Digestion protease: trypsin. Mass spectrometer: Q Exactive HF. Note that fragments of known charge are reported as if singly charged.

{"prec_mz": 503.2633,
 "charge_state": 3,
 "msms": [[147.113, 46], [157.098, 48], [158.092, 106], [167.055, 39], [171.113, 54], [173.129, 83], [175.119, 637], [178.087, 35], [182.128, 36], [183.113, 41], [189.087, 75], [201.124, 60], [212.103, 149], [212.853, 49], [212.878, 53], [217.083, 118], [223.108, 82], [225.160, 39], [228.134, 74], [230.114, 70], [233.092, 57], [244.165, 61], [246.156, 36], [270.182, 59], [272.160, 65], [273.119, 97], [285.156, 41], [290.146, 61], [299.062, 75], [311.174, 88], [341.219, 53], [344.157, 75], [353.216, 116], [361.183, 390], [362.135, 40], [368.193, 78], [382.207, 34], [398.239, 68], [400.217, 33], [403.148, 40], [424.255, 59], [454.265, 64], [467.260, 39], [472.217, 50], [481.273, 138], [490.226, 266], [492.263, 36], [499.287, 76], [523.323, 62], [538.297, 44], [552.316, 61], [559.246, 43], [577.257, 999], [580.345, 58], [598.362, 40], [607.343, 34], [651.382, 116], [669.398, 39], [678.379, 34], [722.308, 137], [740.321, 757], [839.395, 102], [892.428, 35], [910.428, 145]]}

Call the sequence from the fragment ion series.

Precursor m/z = 503.2633, charge = 3+, neutral mass = 1506.768 Da.

The y series goes from the C-terminus, and its starting value is water plus a proton (19.018):
y1 175.119: +156.101 = R
y2 290.146: +115.027 = D
y3 361.183: +71.037 = A
y4 490.226: +129.043 = E
y5 577.257: +87.031 = S
y6 740.321: +163.064 = Y
y7 839.395: +99.074 = V
y8 910.428: +71.033 = A
MH+ exceeds the last y ion by 597.35, corresponding to a stretch that the mass alone does not identify

b series, read from the N-terminus, starting from a proton (1.007):
b2 171.113: +170.106 = a gap that could be A + V, or G + L/I
b3 270.182: +99.069 = V
b4 398.239: +128.057 = Q
b5 499.287: +101.048 = T
b6 598.362: +99.075 = V
b7 669.398: +71.036 = A

Reading, N- to C-terminus: [170.106]VQTVAVYSEADR (unresolved stretches are given as masses).

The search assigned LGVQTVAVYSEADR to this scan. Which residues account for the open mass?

LG accounts for the 170.106 gap (calc. 170.106).
The peptide's calculated mass is 1506.768 Da.

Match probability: 0.99
Matched peaks: 577.257 y5+; 740.321 y6+; 175.119 y1+; 361.183 y3+; 490.226 y4+; 212.103 int QT-H2O; 910.428 y8+; 481.273 b5-H2O+; 722.308 y6-H2O+; 217.083 int SE; 651.382 b7-H2O+; 158.092 y1-NH3+; 839.395 y7+; 273.119 y2-NH3+; 173.129 int TV-CO; 499.287 b5+; 189.087 int SE-CO; 344.157 y3-NH3+; 228.134 int VQ; 230.114 int QT; 398.239 b4+; 272.160 int TVA; 290.146 y2+; 201.124 int TV; 270.182 b3+; 580.345 b6-H2O+; 171.113 b2+; 472.217 y4-H2O+; 157.098 int GV; 559.246 y5-H2O+; 285.156 int GVQ; 183.113 int TV-H2O; 598.362 b6+; 403.148 int SEAD; 669.398 b7+; 400.217 int QTVA